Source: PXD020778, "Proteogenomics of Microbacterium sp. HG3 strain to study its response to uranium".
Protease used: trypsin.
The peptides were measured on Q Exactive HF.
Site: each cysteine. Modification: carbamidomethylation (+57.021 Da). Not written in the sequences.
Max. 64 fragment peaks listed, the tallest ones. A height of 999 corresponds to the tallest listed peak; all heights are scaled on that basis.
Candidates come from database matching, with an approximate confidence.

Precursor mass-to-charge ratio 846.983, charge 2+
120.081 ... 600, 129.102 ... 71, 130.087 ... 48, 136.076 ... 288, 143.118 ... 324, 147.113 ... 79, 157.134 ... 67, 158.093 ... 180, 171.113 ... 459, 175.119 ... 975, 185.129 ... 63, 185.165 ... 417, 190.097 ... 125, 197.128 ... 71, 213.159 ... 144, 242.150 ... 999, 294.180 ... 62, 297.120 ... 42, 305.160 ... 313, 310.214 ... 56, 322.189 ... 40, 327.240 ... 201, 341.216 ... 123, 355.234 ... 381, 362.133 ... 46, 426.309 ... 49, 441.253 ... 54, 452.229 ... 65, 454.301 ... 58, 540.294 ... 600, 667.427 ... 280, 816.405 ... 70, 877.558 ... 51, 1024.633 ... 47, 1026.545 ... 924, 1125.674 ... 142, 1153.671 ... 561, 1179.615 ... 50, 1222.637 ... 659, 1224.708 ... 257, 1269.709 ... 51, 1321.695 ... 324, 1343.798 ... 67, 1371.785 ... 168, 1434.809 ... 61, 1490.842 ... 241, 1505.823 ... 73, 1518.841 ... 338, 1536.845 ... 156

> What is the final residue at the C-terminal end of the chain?
R, that is, arginine.

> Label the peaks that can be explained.
- F immonium, 120.081
- a2, 143.118
- IA-CO internal, 157.134
- y1-NH3, 158.093
- b2, 171.113
- y1, 175.119
- IA internal, 185.129
- LV-CO internal, 185.165
- LV internal, 213.159
- b3, 242.150
- y2-NH3, 305.160
- y2, 322.189
- a4, 327.240
- ALVG internal, 341.216
- b4, 355.234
- a5, 426.309
- y3-NH3, 452.229
- b5, 454.301
- y4, 540.294
- b7, 667.427
- y6, 816.405
- b9, 877.558
- b10, 1024.633
- y8, 1026.545
- a11, 1125.674
- b11, 1153.671
- y10-NH3, 1222.637
- b12, 1224.708
- y11-NH3, 1321.695
- b13, 1371.785
- y12-NH3, 1434.809
- y13-NH3, 1505.823
- b14, 1518.841

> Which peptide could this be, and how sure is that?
{"GIALVGRPLFEAFFR": "99%"}

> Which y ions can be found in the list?
y1, y2, y4, y6 and y8.

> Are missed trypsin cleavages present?
No missed cleavages.

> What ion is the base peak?
For m/z 242.150, the assignment is b3: the first 3 residues (GIA), charge 1+.

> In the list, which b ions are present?
b2, b3, b4, b5, b7, b9, b10, b11, b12, b13 and b14.